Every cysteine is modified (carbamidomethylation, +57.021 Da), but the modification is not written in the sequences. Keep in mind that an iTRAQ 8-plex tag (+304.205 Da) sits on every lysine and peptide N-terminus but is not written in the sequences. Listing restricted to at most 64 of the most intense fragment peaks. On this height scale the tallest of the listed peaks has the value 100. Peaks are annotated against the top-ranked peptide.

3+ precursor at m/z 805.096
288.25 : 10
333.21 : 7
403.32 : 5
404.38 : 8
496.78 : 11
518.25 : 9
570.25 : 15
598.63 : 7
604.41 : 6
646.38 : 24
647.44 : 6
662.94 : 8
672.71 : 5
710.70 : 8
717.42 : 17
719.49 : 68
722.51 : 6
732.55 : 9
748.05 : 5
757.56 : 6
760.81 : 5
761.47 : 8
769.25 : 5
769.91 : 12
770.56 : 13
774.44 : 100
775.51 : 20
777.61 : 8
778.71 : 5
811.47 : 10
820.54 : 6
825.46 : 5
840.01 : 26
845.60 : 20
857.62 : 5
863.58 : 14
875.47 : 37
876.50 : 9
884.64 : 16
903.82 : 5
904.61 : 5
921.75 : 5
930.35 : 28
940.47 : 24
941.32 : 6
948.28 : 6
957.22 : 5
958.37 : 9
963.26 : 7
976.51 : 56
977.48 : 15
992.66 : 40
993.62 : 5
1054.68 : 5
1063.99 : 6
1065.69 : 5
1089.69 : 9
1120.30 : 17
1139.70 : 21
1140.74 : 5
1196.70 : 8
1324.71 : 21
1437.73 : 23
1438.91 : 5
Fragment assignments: {"288.25": "y2 +LR", "403.32": "y3 +D", "518.25": "y4 +D", "646.38": "y5 +Q", "717.42": "y6 +A", "774.44": "y7 +G", "875.47": "y8 +T", "976.51": "y9 +T", "1089.69": "y10 +I", "404.38": "b1 +V", "604.41": "b3 +AE", "732.55": "b4 +Q", "845.60": "b5 +L", "992.66": "b6 +F", "1139.70": "b7 +F", "1196.70": "b8 +G", "1324.71": "b9 +Q", "662.94": "b9(2+)", "1437.73": "b10 +I", "719.49": "b10(2+)", "769.91": "b11(2+) +T", "820.54": "b12(2+) +T", "884.64": "b14(2+) +GA", "1120.30": "b18(2+)", "811.47": "b12-18(2+)", "840.01": "b13-18(2+)", "1054.68": "b17-18(2+)", "647.44": "y5 M+1", "775.51": "y7 M+1", "876.50": "y8 M+1", "977.48": "y9 M+1", "993.62": "b6 M+1", "1140.74": "b7 M+1", "1438.91": "b10 M+1"}
Rank 1: VAEQLFFGQITTGAQDDLR
Match confidence: 0.99
Modified residues: only the fixed ones | Theoretical neutral mass: 2412.2592 Da | Share of listed intensity explained: 73% | Bond coverage: 17 of 18 | Measured neutral mass: 2412.266 Da

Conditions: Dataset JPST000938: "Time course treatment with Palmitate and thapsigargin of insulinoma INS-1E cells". The analysed material came from Rattus rattus. Conditions of this sample: material: INS-1E insulinoma cells; strain: INS-1E. Cleavage enzyme: trypsin. Measured on LTQ Orbitrap Velos (CID). MS2 resolution: low (0.5 m/z tolerance).